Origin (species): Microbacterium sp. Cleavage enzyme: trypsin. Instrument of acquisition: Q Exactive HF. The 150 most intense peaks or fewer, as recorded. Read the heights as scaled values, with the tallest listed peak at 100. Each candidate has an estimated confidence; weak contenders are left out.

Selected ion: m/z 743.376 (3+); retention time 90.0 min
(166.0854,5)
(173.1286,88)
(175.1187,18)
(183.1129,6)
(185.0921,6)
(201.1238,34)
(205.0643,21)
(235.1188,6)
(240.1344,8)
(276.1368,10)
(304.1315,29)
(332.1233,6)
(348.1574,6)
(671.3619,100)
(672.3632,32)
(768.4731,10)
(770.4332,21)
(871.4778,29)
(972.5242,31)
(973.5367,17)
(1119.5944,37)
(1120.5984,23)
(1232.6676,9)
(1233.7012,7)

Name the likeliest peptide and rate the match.
TVM[+15.9949]GVFDETLFTTVPHVYR, almost certain

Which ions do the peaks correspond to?
173.1286: a2 | 175.1187: y1 | 183.1129: b2-H2O | 201.1238: b2 | 205.0643: M[+15.9949]G internal | 235.1188: PH internal | 304.1315: VM[+15.9949]G internal | 348.1574: b3 | 671.3619: y5 | 672.3632: y5 13C | 770.4332: y6 | 871.4778: y7 | 972.5242: y8 | 1119.5944: y9 | 1120.5984: y9 13C | 1232.6676: y10

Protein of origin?
Phosphoenolpyruvate carboxylase (ppc, A0A4Y4BB56, Microbacterium maritypicum), residues 233 to 251; it is shared, with other genes numbering 1.

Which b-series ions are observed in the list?
b2 and b3.

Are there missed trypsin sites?
No, none.

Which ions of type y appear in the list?
y1, y5, y6, y7, y8, y9 and y10.